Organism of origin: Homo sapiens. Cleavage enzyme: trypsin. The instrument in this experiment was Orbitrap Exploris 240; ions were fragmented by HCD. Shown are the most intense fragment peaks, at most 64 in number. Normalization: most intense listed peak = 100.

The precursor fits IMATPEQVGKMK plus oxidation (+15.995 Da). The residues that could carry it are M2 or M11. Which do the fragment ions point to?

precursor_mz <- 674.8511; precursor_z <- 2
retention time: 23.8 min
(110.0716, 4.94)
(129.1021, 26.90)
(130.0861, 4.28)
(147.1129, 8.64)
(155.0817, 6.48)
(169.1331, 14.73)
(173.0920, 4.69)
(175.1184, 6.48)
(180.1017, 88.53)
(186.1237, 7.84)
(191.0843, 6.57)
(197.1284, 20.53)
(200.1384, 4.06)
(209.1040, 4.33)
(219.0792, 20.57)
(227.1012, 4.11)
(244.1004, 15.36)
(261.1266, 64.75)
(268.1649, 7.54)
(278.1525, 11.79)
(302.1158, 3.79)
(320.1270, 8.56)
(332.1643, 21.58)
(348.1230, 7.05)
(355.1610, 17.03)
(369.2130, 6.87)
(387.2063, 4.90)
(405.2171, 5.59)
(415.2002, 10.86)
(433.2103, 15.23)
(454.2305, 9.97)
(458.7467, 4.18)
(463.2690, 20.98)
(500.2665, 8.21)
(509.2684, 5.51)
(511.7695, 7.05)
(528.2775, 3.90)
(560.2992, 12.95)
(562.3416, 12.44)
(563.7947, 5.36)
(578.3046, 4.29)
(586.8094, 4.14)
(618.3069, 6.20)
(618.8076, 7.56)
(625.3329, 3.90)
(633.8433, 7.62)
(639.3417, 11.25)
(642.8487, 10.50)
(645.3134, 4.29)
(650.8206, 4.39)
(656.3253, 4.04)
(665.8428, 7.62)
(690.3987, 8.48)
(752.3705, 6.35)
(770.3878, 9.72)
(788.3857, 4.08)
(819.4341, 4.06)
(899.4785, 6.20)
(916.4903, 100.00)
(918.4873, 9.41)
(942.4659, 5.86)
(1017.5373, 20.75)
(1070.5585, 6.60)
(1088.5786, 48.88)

b2 at 261.1266, y8 at 916.4903 and y10 at 1088.5786 can be explained by M2 but not by M11. Answer: M2 (IM(+15.99)ATPEQVGKMK).

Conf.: 99%
Labelled peaks: 147.11 -> y1, 278.15 -> y2, 463.27 -> y4, 562.34 -> y5, 690.40 -> y6, 819.43 -> y7, 916.49 -> y8, 458.75 -> y8(2+), 1017.54 -> y9, 509.27 -> y9(2+), 1088.58 -> y10, 618.31 -> y11(2+), 261.13 -> b2, 332.16 -> b3, 433.21 -> b4, 129.10 -> y1-H2O, 130.09 -> y1-NH3, 899.48 -> y8-NH3, 500.27 -> y9-H2O(2+), 1070.56 -> y10-H2O, 197.13 -> b2-CH4SO, 268.16 -> b3-CH4SO, 369.21 -> b4-CH4SO, 415.20 -> b4-H2O, 405.22 -> a4, 642.85 -> precursor-CH4SO(2+), 665.84 -> precursor-H2O(2+), 155.08 -> internal AT-H2O, 173.09 -> internal AT, 186.12 -> internal GK, 191.08 -> internal M(+15.99)A-CO, 219.08 -> internal M(+15.99)A, 227.10 -> internal PE, 302.12 -> internal M(+15.99)AT-H2O, 320.13 -> internal M(+15.99)AT, 355.16 -> internal PEQ, 454.23 -> internal PEQV, 639.34 -> internal PEQVGK, 618.81 -> y11(2+) M+1